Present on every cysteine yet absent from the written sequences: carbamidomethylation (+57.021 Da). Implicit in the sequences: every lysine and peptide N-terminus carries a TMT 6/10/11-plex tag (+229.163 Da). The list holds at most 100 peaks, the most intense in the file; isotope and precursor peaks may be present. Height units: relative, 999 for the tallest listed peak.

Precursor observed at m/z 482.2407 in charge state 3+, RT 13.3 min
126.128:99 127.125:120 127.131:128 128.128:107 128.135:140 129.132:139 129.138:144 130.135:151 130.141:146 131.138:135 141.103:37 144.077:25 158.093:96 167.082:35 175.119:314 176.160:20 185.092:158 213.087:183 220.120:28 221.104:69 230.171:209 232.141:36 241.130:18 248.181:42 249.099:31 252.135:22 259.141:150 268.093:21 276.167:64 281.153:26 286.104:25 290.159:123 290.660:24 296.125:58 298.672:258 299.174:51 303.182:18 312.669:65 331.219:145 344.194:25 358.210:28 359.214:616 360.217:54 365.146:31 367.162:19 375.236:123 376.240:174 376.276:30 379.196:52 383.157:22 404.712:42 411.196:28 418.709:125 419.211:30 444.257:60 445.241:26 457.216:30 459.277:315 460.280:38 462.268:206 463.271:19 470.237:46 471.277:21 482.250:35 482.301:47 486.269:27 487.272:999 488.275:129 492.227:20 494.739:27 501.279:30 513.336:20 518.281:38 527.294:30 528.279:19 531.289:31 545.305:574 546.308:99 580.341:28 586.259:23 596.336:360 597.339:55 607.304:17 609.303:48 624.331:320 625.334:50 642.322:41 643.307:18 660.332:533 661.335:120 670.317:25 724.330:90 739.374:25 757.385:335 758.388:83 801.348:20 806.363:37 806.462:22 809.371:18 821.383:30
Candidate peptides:
- EQHPDM(+15.99)SVTR	almost certain
Mods: oxidation on M6 | Formula: C56[13C]4H98N17[15N]O21S | Matched intensity: 81% | Backbone bonds with an ion: 9 of 9 | From protein: Band 4.1-like protein 2 (Epb41l2, O70318) | Species: Mus musculus
Labelled peaks: 487.27: b2 | 359.21: b1 | 545.31: y5-CH4SO | 660.33: y6-CH4SO | 596.34: a3 | 757.39: y7-CH4SO | 624.33: b3 | 459.28: a2 | 175.12: y1 | 230.17: intact tag | 462.27: y4 | 213.09: int. PD | 185.09: int. PD-CO | 130.14: reporter ion | 259.14: y2-NH3 | 130.14: reporter ion | 331.22: a1 | 129.14: reporter ion | 128.14: reporter ion | 129.13: reporter ion | 131.14: reporter ion | 488.28: b2 iso1 | 127.13: reporter ion | 418.71: b5++ | 375.24: y3 | 661.34: y6-CH4SO iso1 | 127.13: reporter ion | 128.13: reporter ion | 546.31: y5-CH4SO iso1 | 126.13: reporter ion | 158.09: y1-NH3 | 724.33: y6 | 758.39: y7-CH4SO iso1 | 312.67: b3++ | 276.17: y2 | 444.26: y4-H2O | 597.34: a3 iso1 | 360.22: b1 iso1 | 379.20: y7-CH4SO++ | 625.33: b3 iso1 | 609.30: y5 | 460.28: a2 iso1 | 821.38: y7 | 419.21: b5++ iso1 | 411.20: y7++ | 358.21: y3-NH3 | 445.24: y4-NH3 | 492.23: b6++ | 463.27: y4 iso1 | 607.30: b3-NH3

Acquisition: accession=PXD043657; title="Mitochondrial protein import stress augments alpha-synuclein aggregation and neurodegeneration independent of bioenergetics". The biological material was derived from Mus musculus. Recorded for this sample: material: spinal cord, Triton X-100 insoluble fraction; extract: 0.5% Triton X-100 insoluble fraction. Peptides were produced with trypsin as the protease. Data were collected on Orbitrap Fusion Lumos.